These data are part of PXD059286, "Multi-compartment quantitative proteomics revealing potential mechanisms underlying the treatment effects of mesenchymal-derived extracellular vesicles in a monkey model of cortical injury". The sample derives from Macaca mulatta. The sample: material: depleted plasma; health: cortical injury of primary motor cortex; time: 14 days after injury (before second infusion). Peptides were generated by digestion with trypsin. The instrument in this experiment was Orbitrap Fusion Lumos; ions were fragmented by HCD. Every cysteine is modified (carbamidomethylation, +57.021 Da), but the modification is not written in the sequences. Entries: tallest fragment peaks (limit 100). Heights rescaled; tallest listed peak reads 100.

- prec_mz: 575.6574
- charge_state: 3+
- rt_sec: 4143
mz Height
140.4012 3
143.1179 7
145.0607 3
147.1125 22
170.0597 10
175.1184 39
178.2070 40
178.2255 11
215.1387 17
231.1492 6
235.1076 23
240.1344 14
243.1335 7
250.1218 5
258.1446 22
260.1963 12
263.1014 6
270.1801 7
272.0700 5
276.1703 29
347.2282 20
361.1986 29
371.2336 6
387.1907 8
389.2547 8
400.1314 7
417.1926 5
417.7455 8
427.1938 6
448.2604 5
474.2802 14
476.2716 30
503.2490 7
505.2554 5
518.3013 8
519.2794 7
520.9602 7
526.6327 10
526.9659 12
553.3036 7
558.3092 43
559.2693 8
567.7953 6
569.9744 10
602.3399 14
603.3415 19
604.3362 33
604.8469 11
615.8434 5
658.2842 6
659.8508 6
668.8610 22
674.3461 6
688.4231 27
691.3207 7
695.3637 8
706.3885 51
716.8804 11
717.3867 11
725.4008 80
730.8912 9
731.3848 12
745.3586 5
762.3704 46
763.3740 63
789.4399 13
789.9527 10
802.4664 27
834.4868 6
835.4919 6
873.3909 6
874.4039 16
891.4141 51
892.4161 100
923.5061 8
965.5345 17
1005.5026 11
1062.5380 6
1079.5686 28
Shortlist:
1. FKLEKNYNLVESLK [confident, 99%]
PTMs: none; Molecular formula: C80H129N19O23; Calculated mass: 1723.9509 Da; Precursor error: -0.3 ppm; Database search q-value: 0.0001; Protein: Heparin cofactor 2 (SERPIND1, F6XIG8); Species: Macaca mulatta; Observed mass: 1723.950 Da
Interpreted peaks:
- y1, 147.11
- y2, 260.20
- b2, 276.17
- y3, 347.23
- b3, 389.25
- y4, 476.27
- b4, 518.30
- b8++, 519.28
- y13+++, 526.63
- y13+++ isotope, 526.97
- y5-NH3, 558.31
- y10++, 604.34
- y11-H2O++, 659.85
- y11++, 668.86
- y6, 688.42
- y12-NH3++, 716.88
- y12-NH3++ isotope, 717.39
- y12++, 725.40
- y13++, 789.44
- y7, 802.47
- b7, 923.51
- y8, 965.53
- y9-NH3, 1062.54
- y9, 1079.57